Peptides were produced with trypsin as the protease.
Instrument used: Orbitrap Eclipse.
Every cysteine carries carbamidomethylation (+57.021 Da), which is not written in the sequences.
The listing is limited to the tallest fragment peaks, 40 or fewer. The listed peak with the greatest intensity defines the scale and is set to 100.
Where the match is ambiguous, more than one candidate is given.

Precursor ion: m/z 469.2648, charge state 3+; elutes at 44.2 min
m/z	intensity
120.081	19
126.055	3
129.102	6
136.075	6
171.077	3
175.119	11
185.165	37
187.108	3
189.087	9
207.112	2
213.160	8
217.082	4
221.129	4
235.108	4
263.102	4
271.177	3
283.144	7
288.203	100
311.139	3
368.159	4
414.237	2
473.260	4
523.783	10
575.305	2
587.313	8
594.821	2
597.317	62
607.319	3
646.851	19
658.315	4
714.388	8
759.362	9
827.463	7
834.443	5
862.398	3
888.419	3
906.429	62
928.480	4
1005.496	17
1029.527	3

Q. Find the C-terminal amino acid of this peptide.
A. Residue: arginine (R).

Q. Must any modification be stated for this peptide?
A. The answer is no.

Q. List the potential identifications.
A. {"IVFTTTRPSDIR": "99%"}

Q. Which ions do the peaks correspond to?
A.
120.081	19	immonium F
126.055	3	unassigned
129.102	6	unassigned
136.075	6	unassigned
171.077	3	unassigned
175.119	11	y1+
185.165	37	a2+
187.108	3	unassigned
189.087	9	unassigned
207.112	2	unassigned
213.160	8	b2+
217.082	4	unassigned
221.129	4	unassigned
235.108	4	unassigned
263.102	4	unassigned
271.177	3	y2-NH3+
283.144	7	unassigned
288.203	100	y2+
311.139	3	unassigned
368.159	4	unassigned
414.237	2	unassigned
473.260	4	y8++
523.783	10	y9++
575.305	2	unassigned
587.313	8	y5+
594.821	2	unassigned
597.317	62	y10++
607.319	3	unassigned
646.851	19	y11++
658.315	4	unassigned
714.388	8	unassigned
759.362	9	unassigned
827.463	7	unassigned
834.443	5	unassigned
862.398	3	unassigned
888.419	3	unassigned
906.429	62	unassigned
928.480	4	y8-NH3+
1005.496	17	unassigned
1029.527	3	y9-NH3+

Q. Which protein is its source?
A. ATP-dependent zinc metalloprotease FTSH 9 (KIW84_054568, A0A9D4WTE8, Pisum sativum), residues 226 to 237.